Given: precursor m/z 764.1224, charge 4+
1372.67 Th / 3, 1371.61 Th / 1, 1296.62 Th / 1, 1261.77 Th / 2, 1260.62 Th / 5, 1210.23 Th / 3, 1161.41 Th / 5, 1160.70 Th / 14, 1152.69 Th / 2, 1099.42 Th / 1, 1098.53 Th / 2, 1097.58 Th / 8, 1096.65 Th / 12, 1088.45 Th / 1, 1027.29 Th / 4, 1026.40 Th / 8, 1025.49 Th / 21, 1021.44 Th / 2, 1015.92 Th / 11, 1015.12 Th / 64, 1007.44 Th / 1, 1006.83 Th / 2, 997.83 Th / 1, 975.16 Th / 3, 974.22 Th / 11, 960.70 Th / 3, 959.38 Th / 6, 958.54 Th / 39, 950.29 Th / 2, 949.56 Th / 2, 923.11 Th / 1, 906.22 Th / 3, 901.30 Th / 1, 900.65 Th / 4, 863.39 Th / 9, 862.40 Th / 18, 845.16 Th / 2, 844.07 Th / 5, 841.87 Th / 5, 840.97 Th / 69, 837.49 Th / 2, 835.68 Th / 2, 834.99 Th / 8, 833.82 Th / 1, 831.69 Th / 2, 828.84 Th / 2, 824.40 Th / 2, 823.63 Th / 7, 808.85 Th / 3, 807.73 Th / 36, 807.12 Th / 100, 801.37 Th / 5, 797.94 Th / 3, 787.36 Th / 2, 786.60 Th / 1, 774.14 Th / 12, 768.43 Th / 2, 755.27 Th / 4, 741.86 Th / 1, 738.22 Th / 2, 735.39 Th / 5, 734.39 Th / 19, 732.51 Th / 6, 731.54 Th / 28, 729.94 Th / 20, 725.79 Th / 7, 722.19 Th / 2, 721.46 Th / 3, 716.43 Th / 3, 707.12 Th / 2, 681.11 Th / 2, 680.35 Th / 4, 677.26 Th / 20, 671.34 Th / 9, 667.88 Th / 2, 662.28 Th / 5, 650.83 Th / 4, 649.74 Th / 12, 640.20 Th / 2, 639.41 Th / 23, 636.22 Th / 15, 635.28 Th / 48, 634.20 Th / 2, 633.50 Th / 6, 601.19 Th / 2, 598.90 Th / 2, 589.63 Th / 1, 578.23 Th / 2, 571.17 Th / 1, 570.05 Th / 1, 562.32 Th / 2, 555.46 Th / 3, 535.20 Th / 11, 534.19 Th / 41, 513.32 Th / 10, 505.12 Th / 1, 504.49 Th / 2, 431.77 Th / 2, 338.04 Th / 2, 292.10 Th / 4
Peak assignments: y4 = 534.19; y5 = 635.28; y6 = 734.39; y7 = 862.40; y7^2+ = 431.77; y8 = 1025.49; b4 = 601.19; b5 = 738.22; b10^2+ = 680.35; b11^2+ = 729.94; b13^2+ = 844.07; b15^2+ = 958.54; b16^2+ = 1015.12; b17^2+ = 1096.65; b18^2+ = 1160.70; b19^2+ = 1210.23; b20^2+ = 1260.62; y6-18 = 716.43; b13-18^2+ = 834.99; y8^2+ or b3-17 = 513.32; y4 13C = 535.20; y5 13C = 636.22; y6 13C = 735.39; y7 13C = 863.39; y8 13C = 1026.40
Putative peptide: [TMT6plex]-QATAHC[Carbamidomethyl]PNSYVNNNDIYQVTPVYR
Certainty: 99%
Runners-up: none found
Mods: a TMT 6/10/11-plex tag on the N-terminus and carbamidomethylation on C6
Share of listed intensity explained: 43%
Backbone bonds with an ion: 11 of 23
Protein match: Tubulointerstitial nephritis antigen-like (TINAGL1, Q9GZM7)
Residues: 322-345
Taxon: Homo sapiens
Measured neutral mass: 3052.460 Da
Order taken from the database: Q1-A4, C6-Y10, N14-D15, P21-R24

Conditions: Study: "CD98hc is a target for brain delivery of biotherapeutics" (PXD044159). Sample origin: Homo sapiens. The digest was prepared with trypsin. Peptides were fragmented with CID and the spectra were recorded on Orbitrap Fusion. MS2 resolution: low (0.5 m/z tolerance).